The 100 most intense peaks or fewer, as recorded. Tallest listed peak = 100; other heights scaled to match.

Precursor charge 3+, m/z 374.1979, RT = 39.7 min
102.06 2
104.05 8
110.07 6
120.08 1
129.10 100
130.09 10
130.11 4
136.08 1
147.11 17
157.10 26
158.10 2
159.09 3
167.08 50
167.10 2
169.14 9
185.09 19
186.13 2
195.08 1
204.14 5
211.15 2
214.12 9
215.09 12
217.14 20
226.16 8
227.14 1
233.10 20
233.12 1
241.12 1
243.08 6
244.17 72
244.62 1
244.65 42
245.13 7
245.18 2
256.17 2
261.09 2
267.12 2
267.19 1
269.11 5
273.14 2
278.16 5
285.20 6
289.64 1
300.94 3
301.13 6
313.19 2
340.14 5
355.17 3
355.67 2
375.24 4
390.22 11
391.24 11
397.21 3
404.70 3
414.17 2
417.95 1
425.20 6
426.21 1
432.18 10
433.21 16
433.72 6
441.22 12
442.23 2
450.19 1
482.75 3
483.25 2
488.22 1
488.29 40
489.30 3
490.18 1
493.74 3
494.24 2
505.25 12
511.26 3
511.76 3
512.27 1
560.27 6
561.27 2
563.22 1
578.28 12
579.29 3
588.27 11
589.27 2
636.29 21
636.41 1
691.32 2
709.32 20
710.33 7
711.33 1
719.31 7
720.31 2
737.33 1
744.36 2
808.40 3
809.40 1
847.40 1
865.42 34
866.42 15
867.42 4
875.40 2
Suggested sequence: VGVGVMHYMK
Probability: 99%
Alternatives: none close
PTMs: none; Molecular formula: C50H81N13O12S2; Precursor error: +13.3 ppm; Intensity explained: 45%; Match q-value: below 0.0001; Precursor neutral mass: 1119.572 Da; Residues the ladder does not order: none
Annotation:
M immonium 104.05
H immonium 110.07
a2 129.10
y1-17 130.09
a2 13C 130.11
Y immonium 136.08
y1 147.11
b2 157.10
b2 13C 158.10
int GVG 214.12
b3 256.17
y2 278.16
a4 285.20
y4^2 289.64
b4 313.19
y5^2 355.17
y5^2 13C 355.67
y6^2 404.70
int GVMH 425.20
int GVMH 13C 426.21
int MHY 432.18
y7^2 433.21
y7^2 13C 433.72
y3 441.22
y3 13C 442.23
y8^2 482.75
y8^2 13C 483.25
y9^2 511.26
y9^2 13C 511.76
y9^2 13C2 512.27
y4-18 560.27
y4-18 13C 561.27
int MHYM 563.22
y4 578.28
y4 13C 579.29
y5 709.32
y5 13C 710.33
y5 13C2 711.33
y6 808.40
y6 13C 809.40
y7 865.42
y7 13C 866.42
y7 13C2 867.42

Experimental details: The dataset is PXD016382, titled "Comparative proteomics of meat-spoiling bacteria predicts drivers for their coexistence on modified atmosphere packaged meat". The sample: material: bacterial cells; medium: meat simulation medium; time: exponential growth phase. Digestion: trypsin. Spectra from Q Exactive HF-X, fragmentation method HCD.